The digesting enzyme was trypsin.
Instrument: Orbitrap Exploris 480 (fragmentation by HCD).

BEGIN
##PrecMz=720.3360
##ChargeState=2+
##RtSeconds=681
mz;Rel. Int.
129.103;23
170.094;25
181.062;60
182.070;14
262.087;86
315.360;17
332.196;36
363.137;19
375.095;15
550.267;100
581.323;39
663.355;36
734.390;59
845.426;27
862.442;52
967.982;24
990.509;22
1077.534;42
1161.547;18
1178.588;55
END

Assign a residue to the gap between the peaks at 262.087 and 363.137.
The gap amounts to 101.050; the matching residue is threonine (T) at residue mass 101.048.

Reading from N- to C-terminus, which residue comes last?
K = lysine.

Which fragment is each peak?
332.196 = y3 +NAK, 550.267 = y5 +SM, 663.355 = y6 +I, 734.390 = y7 +A, 862.442 = y8 +Q, 990.509 = y9 +Q, 1077.534 = y10 +S, 1178.588 = y11 +T, 262.087 = b2 +NM(ox), 363.137 = b3 +T, 129.103 = y1-H2O, 845.426 = y8-NH3, 1161.547 = y11-NH3

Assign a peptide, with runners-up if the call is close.
NM(ox)TSQQAISMNAK (0.99)

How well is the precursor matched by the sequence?
That is an error of +2.1 ppm, since the calculated m/z is 720.3345.